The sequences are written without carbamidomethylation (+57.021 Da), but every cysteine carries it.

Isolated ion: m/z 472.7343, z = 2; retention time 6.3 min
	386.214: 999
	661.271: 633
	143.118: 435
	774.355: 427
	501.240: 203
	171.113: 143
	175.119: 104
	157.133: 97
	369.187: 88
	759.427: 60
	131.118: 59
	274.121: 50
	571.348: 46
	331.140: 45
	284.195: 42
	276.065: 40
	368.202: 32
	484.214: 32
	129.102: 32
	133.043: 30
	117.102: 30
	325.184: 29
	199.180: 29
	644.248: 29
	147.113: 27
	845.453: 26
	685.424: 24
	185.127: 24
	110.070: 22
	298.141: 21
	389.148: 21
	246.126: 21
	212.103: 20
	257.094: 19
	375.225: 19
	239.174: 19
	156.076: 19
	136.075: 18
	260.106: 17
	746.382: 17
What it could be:
- GLLCDPNR (near certain, 99%)
Modifications: only the fixed ones; Precursor error: -0.5 ppm; Intensity explained: 84%; Precursor neutral mass: 943.454 Da; Order not shown by the fragments: G1-L2, P6-N7
Fragment assignments: 386.214 [y3], 661.271 [y5], 143.118 [a2], 774.355 [y6], 501.240 [y4], 171.113 [b2], 175.119 [y1], 369.187 [y3-NH3], 274.121 [int(LC)], 331.140 [y5^2], 284.195 [b3], 276.065 [int(CD)], 368.202 [y3-H2O], 484.214 [y4-NH3], 133.043 [imm(C(cam))], 644.248 [y5-NH3], 389.148 [int(LCD)], 246.126 [int(LC-CO)], 212.103 [int(PN)]

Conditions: Protein cleavage by trypsin. Mass spectrometer: Orbitrap Fusion Lumos.